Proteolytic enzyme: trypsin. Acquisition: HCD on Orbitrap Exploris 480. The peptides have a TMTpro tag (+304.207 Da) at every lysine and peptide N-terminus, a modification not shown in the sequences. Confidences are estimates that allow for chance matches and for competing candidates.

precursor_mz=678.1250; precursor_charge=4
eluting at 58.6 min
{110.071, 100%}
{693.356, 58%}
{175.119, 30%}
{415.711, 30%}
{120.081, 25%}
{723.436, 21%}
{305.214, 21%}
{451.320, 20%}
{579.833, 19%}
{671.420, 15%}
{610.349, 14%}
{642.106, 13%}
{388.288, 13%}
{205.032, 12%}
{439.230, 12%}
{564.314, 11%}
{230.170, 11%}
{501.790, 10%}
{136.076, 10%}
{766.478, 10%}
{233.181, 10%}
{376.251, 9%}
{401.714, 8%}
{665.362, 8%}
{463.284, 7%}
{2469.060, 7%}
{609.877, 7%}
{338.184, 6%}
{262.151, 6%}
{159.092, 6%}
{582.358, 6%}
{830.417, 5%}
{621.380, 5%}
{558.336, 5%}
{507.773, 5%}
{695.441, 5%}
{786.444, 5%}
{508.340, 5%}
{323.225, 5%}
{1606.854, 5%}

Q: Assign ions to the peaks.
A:
- 110.071: immonium H
- 136.076: immonium Y
- 159.092: immonium W
- 175.119: y1
- 305.214: whole tag
- 376.251: b1
- 415.711: b5^2
- 507.773: b7^2
- 558.336: y5
- 564.314: b3
- 609.877: y8^2
- 665.362: a4
- 671.420: y6
- 693.356: b4
- 786.444: y7
- 830.417: b5

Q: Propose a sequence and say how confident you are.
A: AMGEHLAQYWKDIAIAQR (0.99)

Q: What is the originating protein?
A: ATPase MORC2 (MORC2, Q9Y6X9), residues 442 to 459.

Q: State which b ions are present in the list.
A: b1, b3, b4, b5 and b7.